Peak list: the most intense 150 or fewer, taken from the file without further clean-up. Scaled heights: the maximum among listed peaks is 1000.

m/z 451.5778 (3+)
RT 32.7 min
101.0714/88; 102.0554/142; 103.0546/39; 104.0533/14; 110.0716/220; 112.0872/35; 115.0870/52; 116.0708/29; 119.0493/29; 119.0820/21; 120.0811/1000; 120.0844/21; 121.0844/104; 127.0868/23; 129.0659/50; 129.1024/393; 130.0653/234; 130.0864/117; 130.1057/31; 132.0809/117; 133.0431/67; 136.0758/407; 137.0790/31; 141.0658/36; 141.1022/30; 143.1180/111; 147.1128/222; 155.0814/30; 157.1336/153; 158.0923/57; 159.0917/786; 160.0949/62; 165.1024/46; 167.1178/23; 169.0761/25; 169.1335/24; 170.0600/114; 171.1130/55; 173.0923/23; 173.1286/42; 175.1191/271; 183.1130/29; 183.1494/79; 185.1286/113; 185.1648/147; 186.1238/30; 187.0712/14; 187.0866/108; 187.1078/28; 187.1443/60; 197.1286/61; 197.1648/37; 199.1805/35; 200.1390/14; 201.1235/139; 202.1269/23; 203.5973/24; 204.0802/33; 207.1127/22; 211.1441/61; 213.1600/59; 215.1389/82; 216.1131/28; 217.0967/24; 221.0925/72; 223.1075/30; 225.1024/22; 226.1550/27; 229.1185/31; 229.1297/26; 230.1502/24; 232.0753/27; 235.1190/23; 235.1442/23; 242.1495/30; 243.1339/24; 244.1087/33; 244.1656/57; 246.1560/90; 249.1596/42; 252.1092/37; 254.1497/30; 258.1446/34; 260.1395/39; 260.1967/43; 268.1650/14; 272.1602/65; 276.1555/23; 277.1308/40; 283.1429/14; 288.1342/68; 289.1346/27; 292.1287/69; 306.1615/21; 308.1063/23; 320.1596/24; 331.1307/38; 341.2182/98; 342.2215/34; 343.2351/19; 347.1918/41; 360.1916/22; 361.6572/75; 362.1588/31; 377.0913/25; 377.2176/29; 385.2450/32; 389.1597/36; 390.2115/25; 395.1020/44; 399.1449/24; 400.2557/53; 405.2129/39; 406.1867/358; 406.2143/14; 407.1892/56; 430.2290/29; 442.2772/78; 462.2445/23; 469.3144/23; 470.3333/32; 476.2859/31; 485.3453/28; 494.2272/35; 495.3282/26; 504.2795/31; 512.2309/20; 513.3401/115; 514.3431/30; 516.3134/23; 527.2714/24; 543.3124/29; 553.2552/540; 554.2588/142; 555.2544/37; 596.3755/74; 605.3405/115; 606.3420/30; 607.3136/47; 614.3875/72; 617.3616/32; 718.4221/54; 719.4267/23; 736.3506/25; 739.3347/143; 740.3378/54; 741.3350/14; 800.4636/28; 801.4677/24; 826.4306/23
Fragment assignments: immonium E (102.0554) | immonium M (104.0533) | y(1)-H2O (129.1024) | y(2)-NH3(2+) (130.0653) | y(1)-NH3 (130.0864) | y(1)-H2O+i (130.1057) | immonium Y (136.0758) | immonium Y+i (137.0790) | y(1) (147.1128) | a(2) (185.1648) | b(2) (213.1600) | y(2)-H2O (258.1446) | y(2) (276.1555) | y(3) (347.1918) | y(4)-CH4SO (430.2290) | a(5) (476.2859) | y(4) (494.2272) | b(5) (504.2795) | y(5)-CH4SO (543.3124) | y(5) (607.3136) | b(6) (617.3616) | y(6) (736.3506)
Matches:
* IVYGALELM[Oxidation]AEK 90%
Mods: oxidation on M9; Calculated monoisotopic mass: 1351.7057 Da; Precursor mass error: +4.3 ppm; Intensity explained: 20%; Bond coverage: 8 of 11; Organism: Aliivibrio salmonicida
Apparently also in the isolation window: KTLGLTWFC[Carbamidomethyl]AR (3+), giving y(1) (175.1191) | b(2) (230.1502) | y(2) (246.1560) | b(3) (343.2351) | b(4) (400.2557) | y(3) (406.1867) | b(5) (513.3401) | y(4) (553.2552) | b(6) (614.3875) | y(5) (739.3347) | b(7) (800.4636)

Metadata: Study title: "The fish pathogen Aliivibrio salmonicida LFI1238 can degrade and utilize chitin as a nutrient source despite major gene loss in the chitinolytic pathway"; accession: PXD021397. Material from Aliivibrio salmonicida LFI1238 was analysed. The digest was prepared with trypsin. Measured on Q Exactive (HCD).